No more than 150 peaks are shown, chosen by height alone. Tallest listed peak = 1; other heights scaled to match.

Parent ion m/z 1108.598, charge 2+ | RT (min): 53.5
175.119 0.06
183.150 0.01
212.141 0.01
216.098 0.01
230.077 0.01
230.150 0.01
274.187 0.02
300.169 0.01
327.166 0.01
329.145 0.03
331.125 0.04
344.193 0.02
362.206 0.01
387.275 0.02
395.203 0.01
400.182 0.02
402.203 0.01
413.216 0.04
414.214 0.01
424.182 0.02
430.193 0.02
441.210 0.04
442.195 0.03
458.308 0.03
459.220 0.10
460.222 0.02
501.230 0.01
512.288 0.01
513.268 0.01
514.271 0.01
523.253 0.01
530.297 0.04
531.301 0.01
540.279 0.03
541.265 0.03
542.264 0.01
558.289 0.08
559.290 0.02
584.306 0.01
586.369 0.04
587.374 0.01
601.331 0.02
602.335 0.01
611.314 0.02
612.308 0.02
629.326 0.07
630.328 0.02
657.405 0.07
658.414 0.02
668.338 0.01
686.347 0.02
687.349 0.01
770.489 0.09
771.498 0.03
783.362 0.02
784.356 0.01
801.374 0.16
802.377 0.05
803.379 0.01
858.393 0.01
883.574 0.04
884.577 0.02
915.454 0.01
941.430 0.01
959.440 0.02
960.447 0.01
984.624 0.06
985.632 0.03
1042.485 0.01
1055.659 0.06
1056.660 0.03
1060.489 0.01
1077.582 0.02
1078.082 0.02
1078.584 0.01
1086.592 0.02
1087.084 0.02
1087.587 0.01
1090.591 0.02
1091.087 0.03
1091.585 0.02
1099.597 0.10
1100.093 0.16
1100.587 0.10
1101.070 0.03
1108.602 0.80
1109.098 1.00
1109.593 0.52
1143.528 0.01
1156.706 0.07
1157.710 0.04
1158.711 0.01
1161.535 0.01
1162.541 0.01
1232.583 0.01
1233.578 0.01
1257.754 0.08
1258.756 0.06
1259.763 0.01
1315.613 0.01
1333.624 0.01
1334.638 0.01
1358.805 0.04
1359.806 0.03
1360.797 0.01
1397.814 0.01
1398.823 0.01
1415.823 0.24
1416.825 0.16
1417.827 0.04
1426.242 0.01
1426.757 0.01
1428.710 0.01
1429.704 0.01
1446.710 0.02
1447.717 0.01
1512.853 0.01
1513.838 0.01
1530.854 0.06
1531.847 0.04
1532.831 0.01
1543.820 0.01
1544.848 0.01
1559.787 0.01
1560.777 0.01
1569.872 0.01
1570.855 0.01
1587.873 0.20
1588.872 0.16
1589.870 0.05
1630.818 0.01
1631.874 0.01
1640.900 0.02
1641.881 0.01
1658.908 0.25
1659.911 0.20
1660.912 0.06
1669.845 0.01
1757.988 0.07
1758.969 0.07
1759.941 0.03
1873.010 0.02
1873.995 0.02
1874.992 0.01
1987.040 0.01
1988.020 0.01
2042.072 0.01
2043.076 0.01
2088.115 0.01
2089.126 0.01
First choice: KTNDVAGDGTTTATILAQALVR (prob. 99%)
Modifications: none; Elemental formula: C93H162N28O34; Monoisotopic mass: 2215.1808 Da; Backbone bonds with an ion: 21 of 21; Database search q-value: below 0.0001; Order not shown by the fragments: none
Marked peaks: 175.119 [y1]; 212.141 [b2-H2O]; 216.098 [TN internal]; 230.077 [ND internal]; 230.150 [b2]; 274.187 [y2]; 327.166 [b3-NH3]; 329.145 [NDV internal]; 331.125 [TND internal]; 344.193 [b3]; 387.275 [y3]; 400.182 [NDVA internal]; 430.193 [TNDV internal]; 441.210 [b4-H2O]; 442.195 [b4-NH3]; 458.308 [y4]; 459.220 [b4]; 460.222 [b4 M+1]; 530.297 [a5]; 531.301 [a5 M+1]; 540.279 [b5-H2O]; 541.265 [b5-NH3]; 542.264 [b5-NH3 M+1]; 558.289 [b5]; 559.290 [b5 M+1]; 586.369 [y5]; 587.374 [y5 M+1]; 601.331 [a6]; 602.335 [a6 M+1]; 611.314 [b6-H2O]; 629.326 [b6]; 630.328 [b6 M+1]; 657.405 [y6]; 658.414 [y6 M+1]; 668.338 [b7-H2O]; 686.347 [b7]; 687.349 [b7 M+1]; 770.489 [y7]; 771.498 [y7 M+1]; 783.362 [b8-H2O]; 801.374 [b8]; 802.377 [b8 M+1]; 803.379 [b8 M+2]; 858.393 [b9]; 883.574 [y8]; 884.577 [y8 M+1]; 941.430 [b10-H2O]; 959.440 [b10]; 960.447 [b10 M+1]; 984.624 [y9]; 985.632 [y9 M+1]; 1042.485 [b11-H2O]; 1055.659 [y10]; 1056.660 [y10 M+1]; 1060.489 [b11]; 1099.597 [precursor-H2O²⁺]; 1100.093 [precursor-NH3²⁺]; 1100.587 [precursor-NH3²⁺ M+1]; 1108.602 [precursor²⁺]; 1109.098 [precursor²⁺ M+1]; 1109.593 [precursor²⁺ M+2]; 1143.528 [b12-H2O]; 1156.706 [y11]; 1157.710 [y11 M+1]; 1158.711 [y11 M+2]; 1161.535 [b12]; 1162.541 [b12 M+1]; 1232.583 [b13]; 1233.578 [b13 M+1]; 1257.754 [y12]; 1258.756 [y12 M+1]; 1259.763 [y12 M+2]; 1315.613 [b14-H2O]; 1333.624 [b14]; 1334.638 [b14 M+1]; 1358.805 [y13]; 1359.806 [y13 M+1]; 1397.814 [y14-H2O]; 1398.823 [y14-H2O M+1]; 1415.823 [y14]; 1416.825 [y14 M+1]; 1417.827 [y14 M+2]; 1428.710 [b15-H2O]; 1429.704 [b15-H2O M+1]; 1446.710 [b15]; 1447.717 [b15 M+1]; 1512.853 [y15-H2O]; 1513.838 [y15-NH3]; 1530.854 [y15]; 1531.847 [y15 M+1]; 1559.787 [b16]; 1569.872 [y16-H2O]; 1570.855 [y16-NH3]; 1587.873 [y16]; 1588.872 [y16 M+1]; 1589.870 [y16 M+2]; 1630.818 [b17]; 1640.900 [y17-H2O]; 1641.881 [y17-NH3]; 1658.908 [y17]; 1659.911 [y17 M+1]; 1660.912 [y17 M+2]; 1757.988 [y18]; 1873.010 [y19]; 1987.040 [y20]; 2042.072 [b21]; 2043.076 [b21 M+1]; 2088.115 [y21]; 2089.126 [y21 M+1]

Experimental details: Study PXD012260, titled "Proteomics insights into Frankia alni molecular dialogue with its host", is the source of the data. The sample was prepared from Frankia alni ACN14a. Recorded for this sample: strain: ACN14a. Proteolysis: trypsin. Measurements were performed with Q Exactive as the instrument.